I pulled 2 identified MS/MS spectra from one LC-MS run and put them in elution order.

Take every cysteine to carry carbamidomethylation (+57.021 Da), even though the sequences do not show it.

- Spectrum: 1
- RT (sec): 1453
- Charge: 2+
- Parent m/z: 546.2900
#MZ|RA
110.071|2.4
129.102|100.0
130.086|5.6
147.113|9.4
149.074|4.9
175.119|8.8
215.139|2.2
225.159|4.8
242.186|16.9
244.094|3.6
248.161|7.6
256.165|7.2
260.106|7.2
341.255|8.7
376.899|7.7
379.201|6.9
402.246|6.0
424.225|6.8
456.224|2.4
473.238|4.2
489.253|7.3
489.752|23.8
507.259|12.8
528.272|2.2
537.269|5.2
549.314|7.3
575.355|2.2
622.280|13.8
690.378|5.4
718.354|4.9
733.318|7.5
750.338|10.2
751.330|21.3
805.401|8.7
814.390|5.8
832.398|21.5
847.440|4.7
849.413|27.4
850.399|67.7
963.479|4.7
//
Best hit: LKVQ[+0.9840]DQMTK 0.99
Organism: Homo sapiens
Explained peaks:
147.113 y(1)
248.161 y(2)
379.201 y(3)
507.259 y(4)
751.330 y(6)
850.399 y(7)
489.752 y(8)++
242.186 b(2)
341.255 b(3)
473.238 b(8)++
129.102 y(1)-H2O
130.086 y(1)-NH3
489.253 y(4)-H2O
733.318 y(6)-H2O
225.159 b(2)-NH3
244.094 DQ internal
260.106 QM internal

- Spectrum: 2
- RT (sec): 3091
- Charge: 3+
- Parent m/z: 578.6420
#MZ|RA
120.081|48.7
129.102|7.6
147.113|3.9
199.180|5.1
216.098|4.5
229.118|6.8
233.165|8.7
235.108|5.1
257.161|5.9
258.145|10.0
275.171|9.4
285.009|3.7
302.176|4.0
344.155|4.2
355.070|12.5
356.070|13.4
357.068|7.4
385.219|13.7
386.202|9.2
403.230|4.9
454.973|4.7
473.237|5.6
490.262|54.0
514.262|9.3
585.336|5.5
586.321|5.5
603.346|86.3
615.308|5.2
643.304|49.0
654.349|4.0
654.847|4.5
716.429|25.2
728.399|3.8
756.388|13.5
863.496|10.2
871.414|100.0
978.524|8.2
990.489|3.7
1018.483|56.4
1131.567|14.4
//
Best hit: RLDQ[+0.9840]ELDFILSQQK 0.99
Organism: Homo sapiens
Explained peaks:
147.113 y(1)
275.171 y(2)
403.230 y(3)
490.262 y(4)
603.346 y(5)
302.176 y(5)++
716.429 y(6)
863.496 y(7)
978.524 y(8)
385.219 b(3)
514.262 b(4)
643.304 b(5)
756.388 b(6)
871.414 b(7)
1018.483 b(8)
1131.567 b(9)
129.102 y(1)-H2O
257.161 y(2)-H2O
258.145 y(2)-NH3
386.202 y(3)-NH3
473.237 y(4)-NH3
585.336 y(5)-H2O
586.321 y(5)-NH3
615.308 a(5)
990.489 a(8)
216.098 SQ internal
229.118 LD internal
344.155 SQQ internal
120.081 F immonium

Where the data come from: Species: Homo sapiens. enzyme=trypsin. Fragmentation used: HCD.